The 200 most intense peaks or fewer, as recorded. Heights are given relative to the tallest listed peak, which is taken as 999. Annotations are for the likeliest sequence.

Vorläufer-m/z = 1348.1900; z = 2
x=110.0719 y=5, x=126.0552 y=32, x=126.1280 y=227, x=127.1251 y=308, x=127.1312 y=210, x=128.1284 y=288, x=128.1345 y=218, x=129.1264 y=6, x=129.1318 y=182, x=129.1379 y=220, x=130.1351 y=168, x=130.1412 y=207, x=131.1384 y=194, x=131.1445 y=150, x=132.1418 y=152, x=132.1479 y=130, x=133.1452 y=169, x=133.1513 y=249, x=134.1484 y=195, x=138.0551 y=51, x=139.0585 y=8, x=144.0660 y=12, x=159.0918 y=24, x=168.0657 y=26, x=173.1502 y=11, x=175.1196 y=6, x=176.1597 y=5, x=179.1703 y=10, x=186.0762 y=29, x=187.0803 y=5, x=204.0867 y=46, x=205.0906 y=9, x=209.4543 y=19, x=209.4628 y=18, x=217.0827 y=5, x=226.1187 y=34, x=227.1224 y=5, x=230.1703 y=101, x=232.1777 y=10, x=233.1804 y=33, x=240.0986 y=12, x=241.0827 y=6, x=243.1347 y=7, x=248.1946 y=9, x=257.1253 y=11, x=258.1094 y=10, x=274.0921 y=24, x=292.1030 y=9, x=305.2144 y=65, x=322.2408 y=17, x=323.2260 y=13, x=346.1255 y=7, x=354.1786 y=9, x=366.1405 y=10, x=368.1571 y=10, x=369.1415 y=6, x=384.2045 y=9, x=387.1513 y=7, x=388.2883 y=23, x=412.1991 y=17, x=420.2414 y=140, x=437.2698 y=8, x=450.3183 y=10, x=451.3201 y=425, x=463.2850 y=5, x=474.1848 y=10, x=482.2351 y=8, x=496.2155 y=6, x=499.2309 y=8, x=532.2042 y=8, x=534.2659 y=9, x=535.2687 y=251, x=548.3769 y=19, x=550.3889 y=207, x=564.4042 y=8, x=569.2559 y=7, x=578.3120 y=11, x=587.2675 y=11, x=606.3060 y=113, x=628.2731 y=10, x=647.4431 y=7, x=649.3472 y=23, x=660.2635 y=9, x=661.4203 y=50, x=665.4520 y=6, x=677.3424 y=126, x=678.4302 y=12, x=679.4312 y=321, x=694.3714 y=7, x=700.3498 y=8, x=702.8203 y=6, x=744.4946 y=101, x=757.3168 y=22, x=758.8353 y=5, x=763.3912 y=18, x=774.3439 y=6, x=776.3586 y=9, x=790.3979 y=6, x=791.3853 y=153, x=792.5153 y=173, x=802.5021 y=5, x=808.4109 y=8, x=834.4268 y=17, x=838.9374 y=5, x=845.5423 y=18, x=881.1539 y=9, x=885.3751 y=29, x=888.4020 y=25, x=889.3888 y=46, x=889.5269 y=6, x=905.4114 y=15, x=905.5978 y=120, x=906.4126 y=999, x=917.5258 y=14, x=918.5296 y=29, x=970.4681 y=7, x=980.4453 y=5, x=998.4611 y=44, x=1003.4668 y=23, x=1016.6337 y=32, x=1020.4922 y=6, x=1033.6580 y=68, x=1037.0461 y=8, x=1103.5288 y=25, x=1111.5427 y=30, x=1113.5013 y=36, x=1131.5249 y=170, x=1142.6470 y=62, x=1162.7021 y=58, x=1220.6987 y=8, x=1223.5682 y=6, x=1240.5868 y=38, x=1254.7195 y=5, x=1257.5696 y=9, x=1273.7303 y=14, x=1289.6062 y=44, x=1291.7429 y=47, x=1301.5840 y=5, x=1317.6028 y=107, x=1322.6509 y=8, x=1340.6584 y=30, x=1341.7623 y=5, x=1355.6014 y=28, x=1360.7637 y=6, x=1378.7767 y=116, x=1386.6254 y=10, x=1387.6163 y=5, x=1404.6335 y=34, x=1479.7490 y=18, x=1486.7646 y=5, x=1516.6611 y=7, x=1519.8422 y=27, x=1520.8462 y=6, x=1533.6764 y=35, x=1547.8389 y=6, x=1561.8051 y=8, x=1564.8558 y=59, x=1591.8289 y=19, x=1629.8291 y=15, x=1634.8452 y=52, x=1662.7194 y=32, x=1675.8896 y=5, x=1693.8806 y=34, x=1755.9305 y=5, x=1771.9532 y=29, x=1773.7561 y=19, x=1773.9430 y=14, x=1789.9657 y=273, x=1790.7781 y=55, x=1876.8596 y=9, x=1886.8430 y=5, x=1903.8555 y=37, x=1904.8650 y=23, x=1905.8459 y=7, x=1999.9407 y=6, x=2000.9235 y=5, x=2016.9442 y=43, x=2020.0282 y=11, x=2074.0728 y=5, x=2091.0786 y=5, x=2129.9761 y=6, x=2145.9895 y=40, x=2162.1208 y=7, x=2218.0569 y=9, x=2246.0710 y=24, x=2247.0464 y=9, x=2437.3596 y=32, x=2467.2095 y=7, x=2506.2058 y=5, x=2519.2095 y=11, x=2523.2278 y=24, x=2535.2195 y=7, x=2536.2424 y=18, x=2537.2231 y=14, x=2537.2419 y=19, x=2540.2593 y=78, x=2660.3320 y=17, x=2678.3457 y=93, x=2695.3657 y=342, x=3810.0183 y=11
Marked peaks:
451.3201: y1+
550.3889: y2+
679.4312: y3+
792.5153: y4+
905.5978: y5+
1033.6580: y6+
1162.7021: y7+
1291.7429: y8+
1378.7767: y9+
1564.8558: y10+
1789.9657: y12+
420.2414: b1+
535.2687: b2+
606.3060: b3+
677.3424: b4+
791.3853: b5+
906.4126: b6+
1003.4668: b7+
1131.5249: b8+
1317.6028: b9+
1404.6335: b10+
1533.6764: b11+
1662.7194: b12+
1790.7781: b13+
1903.8555: b14+
2016.9442: b15+
2145.9895: b16+
661.4203: y3-H2O+
1016.6337: y6-NH3+
1273.7303: y8-H2O+
1360.7637: y9-H2O+
1547.8389: y10-NH3+
1675.8896: y11-NH3+
1771.9532: y12-H2O+
888.4020: b6-H2O+
889.3888: b6-NH3+
1386.6254: b10-H2O+
1516.6611: b11-NH3+
1773.7561: b13-NH3+
1886.8430: b14-NH3+
578.3120: a3+
649.3472: a4+
763.3912: a5+
1103.5288: a8+
1289.6062: a9+
2695.3657: prec+
217.0827: int. SE
226.1187: int. PQ
240.0986: int. EQ-H2O
243.1347: int. IE
257.1253: int. AAN
258.1094: int. EQ
346.1255: int. SEE
369.1415: int. EEQ-H2O
387.1513: int. EEQ
412.1991: int. PQW
474.1848: int. SEEQ
499.2309: int. PQWS
532.2042: int. WSEE
628.2731: int. PQWSE
757.3168: int. PQWSEE
159.0918: imm W
305.2144: cleaved tag
126.1280: tag reporter
127.1251: tag reporter
127.1312: tag reporter
128.1284: tag reporter
128.1345: tag reporter
129.1264: tag reporter
129.1318: tag reporter
129.1379: tag reporter
130.1351: tag reporter
130.1412: tag reporter
131.1384: tag reporter
131.1445: tag reporter
132.1418: tag reporter
132.1479: tag reporter
133.1452: tag reporter
133.1513: tag reporter
134.1484: tag reporter
227.1224: int. PQ isotope
1387.6163: b10-H2O+ isotope
1904.8650: b14+ isotope
1905.8459: b14+ 2nd isotope
Proposed sequence: [TMTpro]-DDAANDPQWSEEQLIEVK[TMTpro] [99%]
Error: +0.8 ppm
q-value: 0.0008
Species: Python bivittatus
Observed mass: 2694.365 Da
Residues the ladder does not order: none

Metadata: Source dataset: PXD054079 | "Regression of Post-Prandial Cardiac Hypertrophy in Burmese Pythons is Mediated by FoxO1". The sample analysed here came from Python bivittatus. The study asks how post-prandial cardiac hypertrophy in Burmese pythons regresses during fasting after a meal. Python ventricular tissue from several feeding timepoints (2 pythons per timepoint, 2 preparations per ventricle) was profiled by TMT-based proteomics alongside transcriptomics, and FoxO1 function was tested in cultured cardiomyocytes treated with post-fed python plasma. Sample details: material: heart ventricle tissue; mixed: pooled feeding timepoints (TMT multiplex). Protein cleavage by trypsin. Spectra were acquired on Q Exactive HF-X. Multiply charged fragments may be listed at their singly charged m/z, since the data were charge-deconvoluted.